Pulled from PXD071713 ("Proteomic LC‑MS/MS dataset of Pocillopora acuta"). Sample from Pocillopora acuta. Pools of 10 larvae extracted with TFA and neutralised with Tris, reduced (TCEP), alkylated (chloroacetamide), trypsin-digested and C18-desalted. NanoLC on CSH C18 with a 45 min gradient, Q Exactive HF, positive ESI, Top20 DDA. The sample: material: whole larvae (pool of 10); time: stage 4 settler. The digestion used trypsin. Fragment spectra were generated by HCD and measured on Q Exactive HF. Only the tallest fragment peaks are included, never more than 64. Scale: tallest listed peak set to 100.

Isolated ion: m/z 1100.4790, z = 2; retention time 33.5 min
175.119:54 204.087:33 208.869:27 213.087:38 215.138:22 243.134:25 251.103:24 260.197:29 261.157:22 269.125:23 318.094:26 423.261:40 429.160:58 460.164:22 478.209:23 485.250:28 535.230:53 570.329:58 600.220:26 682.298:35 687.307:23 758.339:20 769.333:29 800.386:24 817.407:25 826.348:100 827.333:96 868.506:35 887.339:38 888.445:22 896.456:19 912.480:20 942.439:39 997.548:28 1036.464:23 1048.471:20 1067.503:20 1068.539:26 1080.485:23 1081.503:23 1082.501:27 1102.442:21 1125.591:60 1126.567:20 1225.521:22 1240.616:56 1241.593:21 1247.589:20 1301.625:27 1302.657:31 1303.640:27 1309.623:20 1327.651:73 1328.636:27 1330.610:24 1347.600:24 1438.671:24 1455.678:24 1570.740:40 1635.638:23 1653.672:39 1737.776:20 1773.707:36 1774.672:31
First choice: SDDPDTDQSNGAEGQIFYLK
Chance of being right: 90%
Theoretical neutral mass: 2198.9604 Da
Explained intensity: 13%
Cleavages seen: 6 of 19
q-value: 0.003
Explained peaks:
| m/z | ion |
|---|---|
| 260.197 | y_2 |
| 318.094 | b_3 |
| 423.261 | y_3 |
| 570.329 | y_4 |
| 997.548 | y_8 |
| 1048.471 | y_19-NH3 2+ |
| 1125.591 | y_10 |